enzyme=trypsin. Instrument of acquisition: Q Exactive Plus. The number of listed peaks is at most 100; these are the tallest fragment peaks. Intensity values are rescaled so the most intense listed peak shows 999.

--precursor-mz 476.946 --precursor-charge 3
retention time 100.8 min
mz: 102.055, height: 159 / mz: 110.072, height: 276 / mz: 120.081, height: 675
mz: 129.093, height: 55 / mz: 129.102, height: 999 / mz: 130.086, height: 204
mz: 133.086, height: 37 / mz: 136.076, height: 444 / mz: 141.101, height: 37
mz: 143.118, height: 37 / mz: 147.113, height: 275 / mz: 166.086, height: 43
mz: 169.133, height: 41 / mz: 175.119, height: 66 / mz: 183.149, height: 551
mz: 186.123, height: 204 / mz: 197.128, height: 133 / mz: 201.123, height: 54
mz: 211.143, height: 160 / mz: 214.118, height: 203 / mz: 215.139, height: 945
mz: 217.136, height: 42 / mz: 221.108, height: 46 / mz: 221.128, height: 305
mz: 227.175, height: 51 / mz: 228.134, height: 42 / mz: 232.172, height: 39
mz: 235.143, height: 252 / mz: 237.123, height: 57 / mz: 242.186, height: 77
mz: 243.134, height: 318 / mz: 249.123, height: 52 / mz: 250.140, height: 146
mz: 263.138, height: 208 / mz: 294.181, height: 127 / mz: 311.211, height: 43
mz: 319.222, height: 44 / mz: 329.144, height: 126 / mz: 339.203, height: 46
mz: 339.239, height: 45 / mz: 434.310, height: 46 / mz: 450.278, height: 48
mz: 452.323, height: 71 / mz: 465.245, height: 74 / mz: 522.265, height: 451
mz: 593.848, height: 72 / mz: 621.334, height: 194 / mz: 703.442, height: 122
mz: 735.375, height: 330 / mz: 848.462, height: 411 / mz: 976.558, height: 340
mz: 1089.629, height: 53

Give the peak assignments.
[(147.113, "y1"), (294.181, "y2"), (465.245, "y4"), (522.265, "y5"), (621.334, "y6"), (735.375, "y7"), (848.462, "y8"), (976.558, "y9"), (1089.629, "y10"), (593.848, "y11^2+"), (243.134, "b2"), (129.102, "y1-18"), (130.086, "y1-17"), (215.139, "a2"), (183.149, "PL-28 internal"), (186.123, "NV-28 internal"), (211.143, "PL internal"), (214.118, "NV internal"), (228.134, "LN internal"), (242.186, "LK internal"), (339.239, "PLK internal"), (452.323, "PLKL internal"), (102.055, "immonium E"), (120.081, "immonium F")]

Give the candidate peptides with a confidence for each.
* LEPLKLNVGGNFK: 99%

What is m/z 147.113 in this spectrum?
The peak at m/z 147.113 is y1: the last residue (K), charge 1+.

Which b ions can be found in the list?
b2.

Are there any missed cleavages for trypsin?
1, C-terminal to K5.

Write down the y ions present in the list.
y1, y2, y4, y5, y6, y7, y8, y9, y10 and y11.